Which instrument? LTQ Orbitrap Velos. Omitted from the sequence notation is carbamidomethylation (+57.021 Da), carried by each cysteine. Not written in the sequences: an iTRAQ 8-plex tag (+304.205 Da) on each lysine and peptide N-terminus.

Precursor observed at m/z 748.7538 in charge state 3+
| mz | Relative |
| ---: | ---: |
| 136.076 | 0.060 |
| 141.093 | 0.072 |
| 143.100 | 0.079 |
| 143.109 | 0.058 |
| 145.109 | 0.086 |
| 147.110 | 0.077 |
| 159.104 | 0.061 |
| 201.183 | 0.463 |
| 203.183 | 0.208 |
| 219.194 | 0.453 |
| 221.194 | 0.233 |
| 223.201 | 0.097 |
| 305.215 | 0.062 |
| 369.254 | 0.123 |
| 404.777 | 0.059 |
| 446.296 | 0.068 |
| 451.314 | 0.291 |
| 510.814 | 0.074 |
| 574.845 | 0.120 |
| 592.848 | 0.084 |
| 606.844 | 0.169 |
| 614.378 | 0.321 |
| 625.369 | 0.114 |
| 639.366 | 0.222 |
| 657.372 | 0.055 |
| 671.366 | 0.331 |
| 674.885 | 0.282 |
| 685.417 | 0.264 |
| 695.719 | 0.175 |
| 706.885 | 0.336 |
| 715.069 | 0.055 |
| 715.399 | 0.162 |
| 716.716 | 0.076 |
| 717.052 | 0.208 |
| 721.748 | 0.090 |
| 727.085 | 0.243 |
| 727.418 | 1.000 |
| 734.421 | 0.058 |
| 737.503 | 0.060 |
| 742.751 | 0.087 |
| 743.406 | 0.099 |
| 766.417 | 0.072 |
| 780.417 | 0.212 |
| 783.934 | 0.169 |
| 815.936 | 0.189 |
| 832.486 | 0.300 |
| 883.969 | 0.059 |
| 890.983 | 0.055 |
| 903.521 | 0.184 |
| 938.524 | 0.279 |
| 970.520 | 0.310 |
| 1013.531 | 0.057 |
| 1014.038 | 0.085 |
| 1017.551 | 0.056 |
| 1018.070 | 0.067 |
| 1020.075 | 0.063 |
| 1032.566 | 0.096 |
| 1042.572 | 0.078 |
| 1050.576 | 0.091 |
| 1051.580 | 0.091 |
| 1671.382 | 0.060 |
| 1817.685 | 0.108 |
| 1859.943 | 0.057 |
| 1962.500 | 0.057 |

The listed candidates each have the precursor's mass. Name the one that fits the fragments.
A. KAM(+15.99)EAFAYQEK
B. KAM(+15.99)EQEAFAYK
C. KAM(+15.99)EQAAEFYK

B, namely KAM(+15.99)EQEAFAYK. Number of matched b and y ions: 4 for A, 14 for B and 8 for C.

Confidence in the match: 0.99
Peak assignments: Imm-Y 136.076, whole tag 305.215, b1++ 369.254, b2++ 404.777, y1 451.314, b5++ 606.844, y2 614.378, b6++ 671.366, y3 685.417, b7++ 706.885, precursor-CH4SO+++ 727.418, b1 737.503, precursor-H2O+++ 742.751, b8++ 780.417, b9++ 815.936, y4 832.486, y5 903.521, y6 1032.566